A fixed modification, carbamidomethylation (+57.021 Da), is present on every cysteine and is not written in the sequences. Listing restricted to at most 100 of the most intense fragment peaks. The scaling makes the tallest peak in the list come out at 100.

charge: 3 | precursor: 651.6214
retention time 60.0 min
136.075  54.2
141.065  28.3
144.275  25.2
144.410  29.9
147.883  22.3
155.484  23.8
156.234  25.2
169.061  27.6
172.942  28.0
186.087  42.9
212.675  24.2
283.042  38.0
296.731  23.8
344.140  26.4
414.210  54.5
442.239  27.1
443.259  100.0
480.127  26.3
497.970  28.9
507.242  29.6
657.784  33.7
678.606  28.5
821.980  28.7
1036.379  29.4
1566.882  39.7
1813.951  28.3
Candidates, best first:
  YGDFRADDADEFGYRR - 60%
Marked peaks: Imm-Y at 136.08; y6++ at 414.21; y8++ at 507.24; y11++ at 657.78

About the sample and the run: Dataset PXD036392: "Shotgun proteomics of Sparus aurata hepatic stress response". The sample originates from Sparus aurata. Label-free shotgun proteomics of gilthead seabream liver to characterise the hepatic stress response. Three separate trials (overcrowding, repeated net handling with air exposure, and hypoxia) each compared a control group with a challenged group in triplicate tanks, with two fish sampled per tank. Recorded for this sample: material: liver; trial: overcrowding; time: 54 days. Peptides were produced with trypsin as the protease. Analysis was carried out on Q Exactive.